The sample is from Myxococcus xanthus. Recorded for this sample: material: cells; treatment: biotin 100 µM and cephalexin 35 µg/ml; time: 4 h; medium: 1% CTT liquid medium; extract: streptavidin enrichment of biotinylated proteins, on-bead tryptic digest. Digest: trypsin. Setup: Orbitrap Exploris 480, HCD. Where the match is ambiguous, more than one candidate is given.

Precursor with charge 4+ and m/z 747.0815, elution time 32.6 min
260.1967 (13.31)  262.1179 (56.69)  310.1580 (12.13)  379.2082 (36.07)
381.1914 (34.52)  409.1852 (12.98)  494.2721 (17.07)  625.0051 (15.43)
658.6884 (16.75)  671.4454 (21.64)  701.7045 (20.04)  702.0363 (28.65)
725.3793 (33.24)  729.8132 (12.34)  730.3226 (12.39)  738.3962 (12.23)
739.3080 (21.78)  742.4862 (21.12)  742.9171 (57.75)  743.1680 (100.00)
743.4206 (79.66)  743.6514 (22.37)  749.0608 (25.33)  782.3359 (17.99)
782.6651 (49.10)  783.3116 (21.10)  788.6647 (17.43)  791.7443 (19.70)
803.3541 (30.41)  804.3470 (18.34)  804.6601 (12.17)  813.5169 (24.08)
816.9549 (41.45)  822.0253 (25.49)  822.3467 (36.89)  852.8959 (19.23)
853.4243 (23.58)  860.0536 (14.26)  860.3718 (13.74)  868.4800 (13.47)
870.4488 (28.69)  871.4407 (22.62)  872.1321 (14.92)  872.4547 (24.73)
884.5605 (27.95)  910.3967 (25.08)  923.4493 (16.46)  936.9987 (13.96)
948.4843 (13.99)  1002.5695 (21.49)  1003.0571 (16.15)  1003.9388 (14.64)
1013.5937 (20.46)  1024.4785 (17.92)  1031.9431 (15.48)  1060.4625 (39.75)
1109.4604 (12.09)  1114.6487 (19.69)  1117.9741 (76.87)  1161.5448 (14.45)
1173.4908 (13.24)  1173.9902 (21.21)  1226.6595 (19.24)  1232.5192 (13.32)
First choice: GFGFITQDGGGEDVFC(cam)HHTAINMDGFR [toss-up, 50%]; or GFGFLTQDGGGEDVFC(cam)HHTAINMDGFR [toss-up, 50%]
Assigned peaks for the first candidate: 379.2082 = y3+ | 739.3080 = y6+ | 923.4493 = y8+ | 1024.4785 = y9+ | 1161.5448 = y10+ | 729.8132 = y12++ | 803.3541 = y13++ | 852.8959 = y14++ | 910.3967 = y15++ | 1060.4625 = y19++ | 1117.9741 = y20++ | 1232.5192 = y22++ | 822.0253 = y22+++ | 262.1179 = b3+ | 409.1852 = b4+ | 1031.9431 = b19++ | 1109.4604 = y20-NH3++ | 1173.4908 = y21-NH3++ | 381.1914 = a4+ | 1173.9902 = y21-NH3++ isotope
Likely co-fragmented peptide: TSERPLWIGSVKPNIGHTEAAAGIAGLIK (4+, m/z 747.42): 260.1967 = y2+ | 671.4454 = y7+ | 813.5169 = y9+ | 870.4488 = b7+ | 884.5605 = y10+ | 1013.5937 = y11+ | 1114.6487 = y12+